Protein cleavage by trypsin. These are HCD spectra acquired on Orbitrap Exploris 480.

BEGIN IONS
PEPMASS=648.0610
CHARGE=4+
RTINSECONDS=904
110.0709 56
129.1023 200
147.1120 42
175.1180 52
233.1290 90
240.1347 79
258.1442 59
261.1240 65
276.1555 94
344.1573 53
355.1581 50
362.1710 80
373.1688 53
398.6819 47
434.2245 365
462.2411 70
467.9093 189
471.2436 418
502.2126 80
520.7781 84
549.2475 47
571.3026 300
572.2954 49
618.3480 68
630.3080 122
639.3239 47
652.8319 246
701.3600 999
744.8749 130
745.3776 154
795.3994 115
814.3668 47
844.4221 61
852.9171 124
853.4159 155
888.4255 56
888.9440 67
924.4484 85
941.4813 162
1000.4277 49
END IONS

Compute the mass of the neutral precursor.
2588.215 Da, i.e. (m/z − 1.00728) × 4.

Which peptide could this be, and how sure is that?
EKENAGNAADTSPYTVPPESAERR (0.99)

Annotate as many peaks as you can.
701.36 [y12++] | 471.24 [y8++] | 571.30 [y10++] | 652.83 [y11++] | 467.91 [y12+++] | 941.48 [y8] | 853.42 [y15++ 13C] | 745.38 [y13++ 13C] | 744.87 [y13++] | 852.92 [y15++] | 795.40 [y14++] | 233.13 [PY-CO internal] | 924.45 [y8-NH3] | 520.78 [y9++] | 362.17 [PYT internal] | 240.13 [b2-H2O] | 462.24 [y8-H2O++] | 261.12 [PY internal] | 844.42 [y7] | 258.14 [b2] | 888.43 [y16++] | 344.16 [PYT-H2O internal] | 175.12 [y1] | 1000.43 [b10] | 814.37 [b8] | 398.68 [b8-H2O++]

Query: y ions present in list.
y1, y7, y8, y9, y10, y11, y12, y13, y14, y15 and y16.

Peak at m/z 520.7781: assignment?
m/z 520.7781 is y9++: the last 9 residues (VPPESAERR), charge 2+.

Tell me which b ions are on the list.
b2, b8 and b10.

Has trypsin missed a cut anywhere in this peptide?
2, on the C-terminal side of K2 and R23.